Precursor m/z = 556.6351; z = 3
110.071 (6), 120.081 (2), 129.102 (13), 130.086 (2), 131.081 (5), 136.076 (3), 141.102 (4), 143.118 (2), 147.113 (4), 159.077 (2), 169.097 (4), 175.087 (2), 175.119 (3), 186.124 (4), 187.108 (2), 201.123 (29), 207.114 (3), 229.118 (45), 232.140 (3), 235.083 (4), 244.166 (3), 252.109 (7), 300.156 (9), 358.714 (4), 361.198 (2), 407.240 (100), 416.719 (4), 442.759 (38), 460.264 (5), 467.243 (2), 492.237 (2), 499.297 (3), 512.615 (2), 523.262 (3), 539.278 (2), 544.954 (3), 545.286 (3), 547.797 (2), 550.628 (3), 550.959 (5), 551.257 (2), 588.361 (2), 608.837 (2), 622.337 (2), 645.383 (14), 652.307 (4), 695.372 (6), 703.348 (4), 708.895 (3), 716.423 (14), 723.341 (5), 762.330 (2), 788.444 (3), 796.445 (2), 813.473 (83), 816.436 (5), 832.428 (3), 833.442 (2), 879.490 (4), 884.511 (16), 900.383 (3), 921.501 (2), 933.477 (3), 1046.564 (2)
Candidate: NHTVAVLTHSYLNAK
Estimated confidence: 99%
Mods: none
Molecular formula: C74H118N22O22
Precursor error: +2.6 ppm
Explained intensity: 20%
Precursor neutral mass: 1666.883 Da
Order not fixed by the main ion series: N1-H2, T3-V4, S10-A14
Fragment ions:
147.11,y1
695.37,y6
832.43,y7
416.72,y7^2+
933.48,y8
467.24,y8^2+
1046.56,y9
608.84,y11^2+
708.90,y13^2+
252.11,b2
523.26,b5
129.10,y1-H2O
130.09,y1-NH3
201.12,y2-NH3
235.08,b2-NH3
550.63,prec-H2O^3+
550.96,prec-NH3^3+
110.07,H immonium
136.08,Y immonium
Looks chimeric with: DLAPAGKVWR [z=2] - y1 175.12, b2 229.12, b3 300.16, y2 361.20, y3 460.26, y4 588.36, y5 645.38, y6 716.42, y7 813.47, y8 884.51

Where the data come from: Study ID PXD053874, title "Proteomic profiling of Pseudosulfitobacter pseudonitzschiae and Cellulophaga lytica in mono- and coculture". Species listed for the study: Cellulophaga lytica and Pseudosulfitobacter pseudonitzschiae. Peptides were generated by digestion with trypsin. Acquisition details: instrument Orbitrap Exploris 480, fragmentation HCD.